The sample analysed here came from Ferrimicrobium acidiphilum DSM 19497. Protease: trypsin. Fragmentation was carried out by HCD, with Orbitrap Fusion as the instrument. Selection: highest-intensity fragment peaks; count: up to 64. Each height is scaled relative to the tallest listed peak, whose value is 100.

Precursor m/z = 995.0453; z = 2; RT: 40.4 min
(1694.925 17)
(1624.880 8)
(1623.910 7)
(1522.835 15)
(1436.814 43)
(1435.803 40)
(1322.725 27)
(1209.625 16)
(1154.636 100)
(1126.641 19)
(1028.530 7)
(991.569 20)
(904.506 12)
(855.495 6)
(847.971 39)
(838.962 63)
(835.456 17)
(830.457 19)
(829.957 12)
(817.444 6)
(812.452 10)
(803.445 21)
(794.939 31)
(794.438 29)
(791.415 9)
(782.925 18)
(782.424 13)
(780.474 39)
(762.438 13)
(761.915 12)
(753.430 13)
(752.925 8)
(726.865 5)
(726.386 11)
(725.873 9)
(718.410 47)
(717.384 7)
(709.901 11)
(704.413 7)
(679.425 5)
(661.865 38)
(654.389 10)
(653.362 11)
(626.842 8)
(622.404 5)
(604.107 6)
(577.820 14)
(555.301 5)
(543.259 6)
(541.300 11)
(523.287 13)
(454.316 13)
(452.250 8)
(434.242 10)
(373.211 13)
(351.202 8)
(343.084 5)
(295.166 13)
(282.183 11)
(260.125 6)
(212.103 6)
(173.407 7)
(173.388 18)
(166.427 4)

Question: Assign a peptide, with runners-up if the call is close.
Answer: LIARPAGTPNYPALSTAIY
Est. probability: 99%

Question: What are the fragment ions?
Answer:
212.103	int(PN)
260.125	int(STA)
282.183	int(PAL)
295.166	y2
373.211	int(ALST)
454.316	b4
541.300	int(PALSTA)
543.259	int(PNYPA)
577.820	b11++
622.404	b6
653.362	b13-NH3++
661.865	b13++
679.425	b7
709.901	b14-NH3++
718.410	b14++
752.925	b15-H2O++
753.430	b15-H2O++ iso1
761.915	b15++
780.474	b8
803.445	b16-H2O++
812.452	b16++
817.444	y8-H2O
835.456	y8
838.962	b17-H2O++
847.971	b17++
904.506	b18++
991.569	b10
1126.641	a11
1154.636	b11
1209.625	y11
1322.725	b13
1435.803	b14
1436.814	b14 iso1
1522.835	b15
1623.910	b16
1694.925	b17

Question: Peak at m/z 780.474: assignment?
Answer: Peak at m/z 780.474, assigned b8: the first 8 residues (LIARPAGT), charge 1+.

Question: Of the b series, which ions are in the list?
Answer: b4, b6, b7, b8, b10, b11, b13, b14, b15, b16, b17 and b18.

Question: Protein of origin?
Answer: Putative ABC transporter-binding protein (FEAC_27220, A0A0D8FQH5), residues 395 to 413.